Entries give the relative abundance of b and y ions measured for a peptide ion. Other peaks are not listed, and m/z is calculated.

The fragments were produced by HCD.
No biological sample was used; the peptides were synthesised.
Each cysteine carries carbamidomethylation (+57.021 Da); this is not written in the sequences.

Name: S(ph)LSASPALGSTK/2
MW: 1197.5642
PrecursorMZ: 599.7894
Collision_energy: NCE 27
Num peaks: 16
147.1128 5 y1
248.1605 6 y2
281.0897 24 b2
335.1925 5 y3
368.1217 16 b3
380.7136 3 y8(2+)
392.2140 19 y4
439.1588 3 b4
459.7482 2 y10(2+)
505.2980 9 y5
526.1909 4 b5
576.3351 3 y6
673.3879 100 y7
760.4199 87 y8
831.4570 46 y9
918.4891 54 y10

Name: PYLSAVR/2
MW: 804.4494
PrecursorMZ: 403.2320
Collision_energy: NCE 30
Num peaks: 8
175.1190 13 y1
261.1234 25 b2
274.1874 2 y2
345.2245 5 y3
374.2074 2 b3
432.2565 39 y4
545.3406 100 y5
708.4039 85 y6

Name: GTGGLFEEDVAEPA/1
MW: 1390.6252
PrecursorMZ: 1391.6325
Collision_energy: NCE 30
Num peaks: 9
187.1077 19 y2
386.2034 10 b5
533.2719 14 b6
662.3144 25 b7
791.3570 36 b8
906.3840 100 b9
1005.4524 33 b10
1076.4895 23 b11
1205.5321 27 b12

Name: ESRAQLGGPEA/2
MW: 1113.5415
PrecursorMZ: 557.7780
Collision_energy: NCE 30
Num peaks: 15
217.0819 2 b2
219.0975 2 y2
316.1503 50 y3
373.1718 19 y4
400.2065 10 b8(2+)
430.1932 9 y5
444.2201 4 b4
448.7329 8 b9(2+)
513.2542 7 b10(2+)
543.2773 9 y6
572.2787 25 b5
685.3628 44 b6
742.3730 45 y8
799.4057 100 b8
1025.5011 6 b10

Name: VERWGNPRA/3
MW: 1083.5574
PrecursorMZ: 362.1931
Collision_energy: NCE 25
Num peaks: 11
172.1080 2 y3(2+)
229.1183 1 b2
343.2088 16 y3
420.2116 2 b7(2+)
428.7305 20 y7(2+)
457.2518 3 y4
493.2518 100 y8(2+)
514.2732 4 y5
628.3202 3 b5
700.3525 2 y6
742.3631 1 b6

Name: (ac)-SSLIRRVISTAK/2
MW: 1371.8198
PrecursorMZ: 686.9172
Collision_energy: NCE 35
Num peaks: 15
147.1128 97 y1
218.1499 51 y2
319.1976 24 y3
330.1660 37 b3
378.2298 20 b6(2+)
406.2296 32 y4
484.3060 14 b8(2+)
519.3137 28 y5
527.8220 13 b9(2+)
578.3458 26 b10(2+)
599.3511 20 b5
613.8644 100 b11(2+)
618.3821 11 y6
755.4523 11 b6
774.4832 14 y7

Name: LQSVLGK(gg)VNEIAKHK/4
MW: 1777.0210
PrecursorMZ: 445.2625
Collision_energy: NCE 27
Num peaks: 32
147.1128 11 y1
242.1499 42 b2
284.1717 13 y2
298.6976 5 y5(2+)
329.1819 8 b3
363.2189 2 y6(2+)
394.2314 13 y9(3+)
413.2386 16 y10(3+)
420.2403 14 y7(2+)
420.7505 6 b7(2+)
428.2504 12 b4
450.9333 16 y11(3+)
469.7745 30 y8(2+)
470.2847 17 b8(2+)
483.3038 27 y4
483.9561 3 y12(3+)
512.9667 13 y13(3+)
527.3062 2 b9(2+)
541.3344 3 b5
544.6458 8 b14(3+)
555.6530 5 y14(3+)
590.8435 26 y9(2+)
596.3879 9 y5
598.3559 2 b6
619.3542 100 y10(2+)
675.8962 93 y11(2+)
725.4304 14 y6
768.9465 5 y13(2+)
839.4734 10 y7
840.4938 5 b7
938.5418 5 y8
939.5622 4 b8

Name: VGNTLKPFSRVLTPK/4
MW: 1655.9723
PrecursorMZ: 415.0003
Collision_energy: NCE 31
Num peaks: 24
147.1128 10 y1
157.0972 8 b2
244.1656 44 y2
271.1401 2 b3
345.2133 5 y3
348.8782 7 y9(3+)
372.1878 3 b4
391.5765 2 y10(3+)
400.7531 2 y7(2+)
429.2712 1 y11(3+)
462.9538 13 y12(3+)
474.2873 5 y8(2+)
500.9681 10 y13(3+)
519.9752 100 y14(3+)
522.8137 95 y9(2+)
550.8142 3 b10(2+)
557.3657 2 y5
586.8611 42 y10(2+)
643.4032 14 y11(2+)
693.9270 15 y12(2+)
707.4142 3 b13(2+)
800.4988 5 y7
947.5673 5 y8
1044.6200 19 y9

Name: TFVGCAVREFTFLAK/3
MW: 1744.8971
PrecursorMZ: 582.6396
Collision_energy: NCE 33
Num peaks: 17
147.1128 16 y1
218.1499 24 y2
249.1234 41 b2
331.2340 7 y3
348.1918 2 b3
478.3024 3 y4
510.7502 3 b9(2+)
579.3501 2 y5
584.2844 3 b10(2+)
591.3375 2 y10(2+)
671.3528 5 y11(2+)
699.8635 66 y12(2+)
749.3978 100 y13(2+)
822.9319 8 y14(2+)
855.4611 1 y7
1020.4931 6 b9
1167.5615 11 b10